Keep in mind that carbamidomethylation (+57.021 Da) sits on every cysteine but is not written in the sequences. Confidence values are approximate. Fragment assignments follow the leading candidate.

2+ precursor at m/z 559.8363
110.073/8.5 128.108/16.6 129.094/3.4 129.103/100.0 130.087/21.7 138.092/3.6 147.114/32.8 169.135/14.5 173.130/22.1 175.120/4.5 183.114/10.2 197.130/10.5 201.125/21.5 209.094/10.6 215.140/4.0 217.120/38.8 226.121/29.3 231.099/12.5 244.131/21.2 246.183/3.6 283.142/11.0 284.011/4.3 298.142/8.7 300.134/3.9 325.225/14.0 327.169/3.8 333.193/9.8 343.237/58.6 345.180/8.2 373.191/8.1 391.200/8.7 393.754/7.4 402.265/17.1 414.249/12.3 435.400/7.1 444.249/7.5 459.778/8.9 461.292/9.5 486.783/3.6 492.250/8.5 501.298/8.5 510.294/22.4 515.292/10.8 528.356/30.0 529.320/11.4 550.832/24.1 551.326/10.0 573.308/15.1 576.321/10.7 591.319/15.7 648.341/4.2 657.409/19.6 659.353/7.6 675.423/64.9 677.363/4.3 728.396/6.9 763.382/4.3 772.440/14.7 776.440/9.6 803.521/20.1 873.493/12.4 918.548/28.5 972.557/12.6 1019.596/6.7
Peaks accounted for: 147.114: y1; 246.183: y2; 343.237: y3; 528.356: y5; 675.423: y6; 803.521: y7; 402.265: y7^2; 918.548: y8; 459.778: y8^2; 1019.596: y9; 201.125: b2; 444.249: b4; 591.319: b5; 648.341: b6; 776.440: b7; 873.493: b8; 972.557: b9; 486.783: b9^2; 129.103: y1-H2O; 130.087: y1-NH3; 325.225: y3-H2O; 393.754: y7-NH3^2; 501.298: y9-H2O^2; 183.114: b2-H2O; 298.142: b3-H2O; 573.308: b5-H2O; 173.130: a2; 550.832: precursor-H2O^2; 551.326: precursor-NH3^2; 169.135: int PV-CO; 197.130: int PV; 244.131: int DK; 327.169: int TDK-H2O; 333.193: int KFG; 345.180: int TDK; 391.200: int DKF; 461.292: int KFGK; 492.250: int TDKF
What it could be:
#1 VTDKFGKPVK | 0.99
Elemental formula: C52H87N13O14 | Monoisotopic mass: 1117.6495 Da | Intensity explained: 70% | Backbone bonds with an ion: 9 of 9 | Protein match: Carboxypeptidase Z (CPZ, Q66K79) | Position in protein: 510-519

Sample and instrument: Sample source (organism): Homo sapiens. Precursor fragmentation: HCD.